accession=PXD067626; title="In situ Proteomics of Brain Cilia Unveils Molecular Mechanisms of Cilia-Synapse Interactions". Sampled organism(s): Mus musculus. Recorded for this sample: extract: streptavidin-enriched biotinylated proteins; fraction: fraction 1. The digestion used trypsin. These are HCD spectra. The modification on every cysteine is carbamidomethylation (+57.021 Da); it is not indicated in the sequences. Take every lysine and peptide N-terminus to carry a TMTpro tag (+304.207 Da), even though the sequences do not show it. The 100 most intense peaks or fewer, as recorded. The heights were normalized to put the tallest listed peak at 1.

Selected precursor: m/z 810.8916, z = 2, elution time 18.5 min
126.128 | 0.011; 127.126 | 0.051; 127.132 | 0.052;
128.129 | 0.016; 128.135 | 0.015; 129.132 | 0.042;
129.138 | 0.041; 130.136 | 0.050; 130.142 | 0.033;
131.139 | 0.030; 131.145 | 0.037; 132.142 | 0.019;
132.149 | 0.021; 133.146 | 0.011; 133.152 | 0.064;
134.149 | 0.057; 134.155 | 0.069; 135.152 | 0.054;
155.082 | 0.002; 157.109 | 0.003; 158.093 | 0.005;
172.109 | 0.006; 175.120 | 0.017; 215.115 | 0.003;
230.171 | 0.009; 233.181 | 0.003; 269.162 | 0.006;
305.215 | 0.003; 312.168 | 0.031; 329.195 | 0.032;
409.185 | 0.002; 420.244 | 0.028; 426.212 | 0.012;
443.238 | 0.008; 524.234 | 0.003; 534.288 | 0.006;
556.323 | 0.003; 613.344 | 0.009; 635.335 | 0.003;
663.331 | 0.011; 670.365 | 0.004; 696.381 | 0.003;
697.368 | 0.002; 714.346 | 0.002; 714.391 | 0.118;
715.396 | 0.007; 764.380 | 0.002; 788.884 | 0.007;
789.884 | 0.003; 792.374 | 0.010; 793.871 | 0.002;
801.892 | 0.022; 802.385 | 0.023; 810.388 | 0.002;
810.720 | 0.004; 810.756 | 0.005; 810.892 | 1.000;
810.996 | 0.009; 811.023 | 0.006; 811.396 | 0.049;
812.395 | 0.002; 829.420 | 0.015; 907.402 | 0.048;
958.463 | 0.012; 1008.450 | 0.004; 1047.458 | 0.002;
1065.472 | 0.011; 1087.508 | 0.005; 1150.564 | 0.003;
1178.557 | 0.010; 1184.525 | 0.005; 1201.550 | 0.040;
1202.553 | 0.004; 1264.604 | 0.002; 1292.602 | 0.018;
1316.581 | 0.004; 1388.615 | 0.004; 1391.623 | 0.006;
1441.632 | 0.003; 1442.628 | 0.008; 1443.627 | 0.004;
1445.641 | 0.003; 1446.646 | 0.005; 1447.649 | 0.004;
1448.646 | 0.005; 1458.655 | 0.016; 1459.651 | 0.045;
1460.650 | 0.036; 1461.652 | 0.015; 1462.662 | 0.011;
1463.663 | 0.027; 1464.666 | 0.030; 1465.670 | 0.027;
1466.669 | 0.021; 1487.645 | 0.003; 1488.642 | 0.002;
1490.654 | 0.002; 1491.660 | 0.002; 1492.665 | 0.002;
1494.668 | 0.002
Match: DNEEDTGLNPGR
How sure: 99%
Close rivals: -
Mods: only the fixed ones; Mass error: -1.6 ppm; Explained intensity: 86%; Bonds covered: 10 of 11
Peak assignments: 175.120 [y1], 329.195 [y3], 443.238 [y4], 556.323 [y5], 613.344 [y6], 714.391 [y7], 829.420 [y8], 958.463 [y9], 1087.508 [y10], 1201.550 [y11], 420.244 [b1], 534.288 [b2], 663.331 [b3], 792.374 [b4], 907.402 [b5], 1008.450 [b6], 1065.472 [b7], 1178.557 [b8], 1292.602 [b9], 157.109 [y1-H2O], 158.093 [y1-NH3], 215.115 [y2-NH3], 312.168 [y3-NH3], 426.212 [y4-NH3], 696.381 [y7-H2O], 697.368 [y7-NH3], 1184.525 [y11-NH3], 1047.458 [b7-H2O], 635.335 [a3], 764.380 [a4], 1150.564 [a8], 1264.604 [a9], 801.892 [precursor-H2O^2], 802.385 [precursor-NH3^2], 810.892 [precursor^2], 155.082 [internal PG], 305.215 [whole tag], 126.128 [reporter], 127.126 [reporter], 127.132 [reporter], 128.129 [reporter], 128.135 [reporter], 129.132 [reporter], 129.138 [reporter], 130.136 [reporter], 130.142 [reporter], 131.139 [reporter], 131.145 [reporter], 132.142 [reporter], 132.149 [reporter], 133.146 [reporter], 133.152 [reporter], 134.149 [reporter], 134.155 [reporter], 135.152 [reporter], 715.396 [y7 13C], 811.396 [precursor^2 13C], 1202.553 [y11 13C]